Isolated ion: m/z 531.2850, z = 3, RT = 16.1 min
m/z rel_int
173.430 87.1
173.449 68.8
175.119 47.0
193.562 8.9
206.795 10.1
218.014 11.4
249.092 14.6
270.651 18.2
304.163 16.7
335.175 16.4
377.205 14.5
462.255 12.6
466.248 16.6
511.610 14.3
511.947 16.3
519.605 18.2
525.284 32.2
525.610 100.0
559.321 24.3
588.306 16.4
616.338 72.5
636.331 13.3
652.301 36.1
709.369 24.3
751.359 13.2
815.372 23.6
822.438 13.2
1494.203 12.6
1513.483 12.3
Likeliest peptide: GP(ox)GRREIGHGALAER
Estimated probability: 0.70
Next best: nothing close
Measured neutral mass: 1590.833 Da
Fragment matches: y1 = 175.119, b5^2 = 270.651, y2 = 304.163, b6^2 = 335.175, y7^2 = 377.205, y9^2 = 462.255, precursor-H2O^3 = 525.284, precursor-NH3^3 = 525.610, y5 = 559.321, y6 = 616.338, b13-NH3^2 = 636.331, b14^2 = 709.369

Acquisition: Species: Clostridioides difficile 630. Proteolysis was carried out with trypsin. Instrument and fragmentation method: Orbitrap Fusion, HCD.